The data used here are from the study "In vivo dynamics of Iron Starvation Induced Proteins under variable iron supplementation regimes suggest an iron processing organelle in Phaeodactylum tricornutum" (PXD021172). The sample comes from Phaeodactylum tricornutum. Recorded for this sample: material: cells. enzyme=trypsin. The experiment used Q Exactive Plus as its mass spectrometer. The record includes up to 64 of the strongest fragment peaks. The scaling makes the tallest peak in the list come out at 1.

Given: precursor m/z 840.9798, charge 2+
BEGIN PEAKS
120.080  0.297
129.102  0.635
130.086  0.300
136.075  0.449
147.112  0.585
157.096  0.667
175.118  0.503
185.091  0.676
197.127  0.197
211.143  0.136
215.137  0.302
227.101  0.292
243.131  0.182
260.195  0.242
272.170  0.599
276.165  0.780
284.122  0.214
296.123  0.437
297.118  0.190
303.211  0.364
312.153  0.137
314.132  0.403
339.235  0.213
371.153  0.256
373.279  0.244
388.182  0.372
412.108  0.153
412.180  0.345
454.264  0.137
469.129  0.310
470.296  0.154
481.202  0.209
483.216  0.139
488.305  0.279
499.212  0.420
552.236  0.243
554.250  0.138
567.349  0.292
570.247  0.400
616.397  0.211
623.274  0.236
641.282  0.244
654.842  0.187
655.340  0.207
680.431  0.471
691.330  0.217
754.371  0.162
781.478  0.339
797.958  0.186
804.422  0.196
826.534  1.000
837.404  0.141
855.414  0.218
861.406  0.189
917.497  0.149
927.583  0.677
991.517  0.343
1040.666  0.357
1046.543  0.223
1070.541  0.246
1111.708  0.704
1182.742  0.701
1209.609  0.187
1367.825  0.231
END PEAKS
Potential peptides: {"SPEGQAALTPIKDLIK": "almost certain"}
Precursor error: -0.4 ppm; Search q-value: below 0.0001; Species: Phaeodactylum tricornutum
Marked peaks:
147.112 y1
260.195 y2
373.279 y3
488.305 y4
616.397 y5
826.534 y7
927.583 y8
1040.666 y9
1111.708 y10
1182.742 y11
1367.825 y13
185.091 b2
314.132 b3
371.153 b4
499.212 b5
570.247 b6
641.282 b7
754.371 b8
855.414 b9
654.842 b13 2+
129.102 y1-H2O
130.086 y1-NH3
470.296 y4-H2O
296.123 b3-H2O
481.202 b5-H2O
552.236 b6-H2O
623.274 b7-H2O
837.404 b9-H2O
157.096 a2
197.127 int. LT-H2O
211.143 int. PI
215.137 int. LT
227.101 int. PE
284.122 int. PEG
339.235 int. PIK
412.180 int. PEGQ
454.264 int. PIKD
483.216 int. PEGQA
554.250 int. PEGQAA
567.349 int. PIKDL
680.431 int. PIKDLI
655.340 b13 2+ iso1